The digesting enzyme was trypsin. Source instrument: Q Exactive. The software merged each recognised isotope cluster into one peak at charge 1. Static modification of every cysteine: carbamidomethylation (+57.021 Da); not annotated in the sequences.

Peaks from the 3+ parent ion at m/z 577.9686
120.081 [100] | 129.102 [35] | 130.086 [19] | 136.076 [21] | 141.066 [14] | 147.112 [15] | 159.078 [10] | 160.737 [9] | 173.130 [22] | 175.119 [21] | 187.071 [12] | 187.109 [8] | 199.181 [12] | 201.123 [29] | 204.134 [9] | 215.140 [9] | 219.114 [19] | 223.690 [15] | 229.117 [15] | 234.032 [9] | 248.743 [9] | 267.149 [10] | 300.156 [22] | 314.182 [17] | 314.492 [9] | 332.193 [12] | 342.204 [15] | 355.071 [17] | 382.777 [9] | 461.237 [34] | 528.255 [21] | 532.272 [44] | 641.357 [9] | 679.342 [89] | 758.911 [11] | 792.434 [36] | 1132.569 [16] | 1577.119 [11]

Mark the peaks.
- y1, 147.11
- y2, 204.13
- y3, 332.19
- y4, 461.24
- y5, 532.27
- y6, 679.34
- y7, 792.43
- b2, 187.07
- b3, 300.16
- b6, 641.36
- y1-H2O, 129.10
- y1-NH3, 130.09
- y2-NH3, 187.11
- y3-H2O, 314.18
- a2, 159.08
- internal DL-CO, 201.12
- internal FA, 219.11
- internal DL, 229.12
- internal DLL, 342.20
- immonium F, 120.08

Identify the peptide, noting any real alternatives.
1. ADLLDINGQIFAEQGK, probability 0.99

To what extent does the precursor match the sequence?
Referenced to the computed m/z of 577.9686, the error is 0.0 ppm.

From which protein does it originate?
Malate dehydrogenase [NADP], chloroplastic (At5g58330, Q8H1E2), residues 194 to 209; number of other genes with the same peptide: 2.

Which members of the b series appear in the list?
b2, b3 and b6.